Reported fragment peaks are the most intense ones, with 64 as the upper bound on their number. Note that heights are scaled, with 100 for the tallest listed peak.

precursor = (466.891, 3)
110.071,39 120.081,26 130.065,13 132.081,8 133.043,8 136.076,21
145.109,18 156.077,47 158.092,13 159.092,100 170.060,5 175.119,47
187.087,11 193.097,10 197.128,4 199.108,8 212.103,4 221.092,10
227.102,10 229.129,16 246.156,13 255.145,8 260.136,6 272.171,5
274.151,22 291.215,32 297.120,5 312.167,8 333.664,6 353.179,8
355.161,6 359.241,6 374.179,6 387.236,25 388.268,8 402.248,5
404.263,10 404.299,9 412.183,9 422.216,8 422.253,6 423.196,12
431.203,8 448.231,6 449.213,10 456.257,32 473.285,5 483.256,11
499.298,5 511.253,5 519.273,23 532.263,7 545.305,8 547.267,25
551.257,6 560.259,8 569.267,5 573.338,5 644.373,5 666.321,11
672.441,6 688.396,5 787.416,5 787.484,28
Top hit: (itraq4)-ELC(cam)WPEQGVH (almost certain)
Modifications: an iTRAQ 4-plex tag on the N-terminus and carbamidomethylation on C3; Chemical formula: C59[13C]3H91N16[15N]O18S; Theoretical neutral mass: 1397.6520 Da; Matched intensity: 50%; Protein match: Ciliary microtubule inner protein 1 (Cimip1, Q9DA42); Observed mass: 1397.651 Da; Residues whose order the peaks leave open: E6-Q7
Peak labels:
- imm W, 159.092
- y1+, 156.077
- imm H, 110.071
- b3+, 547.267
- b2+, 387.236
- a3+, 519.273
- b1+, 274.151
- whole tag, 145.109
- a1+, 246.156
- y4-NH3+, 423.196
- y6+, 666.321
- internal-PE, 227.102
- internal-PEQG, 412.183
- imm C(cam), 133.043
- y4-H2O+, 422.216
- y3+, 312.167
- y2+, 255.145
- internal-PE-CO, 199.108
- y6++, 333.664
- y5-H2O+, 551.257
- internal-PEQ, 355.161
- a2+, 359.241
- y5+, 569.267
- internal-PEQGV, 511.253
- y4-NH3++, 212.103

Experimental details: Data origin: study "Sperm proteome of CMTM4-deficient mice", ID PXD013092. organism=Mus musculus. Recorded for this sample: material: sperm; itraq mix: Cmtm4 knockout and wild type. Proteolysis was carried out with trypsin. Recorded on Q Exactive.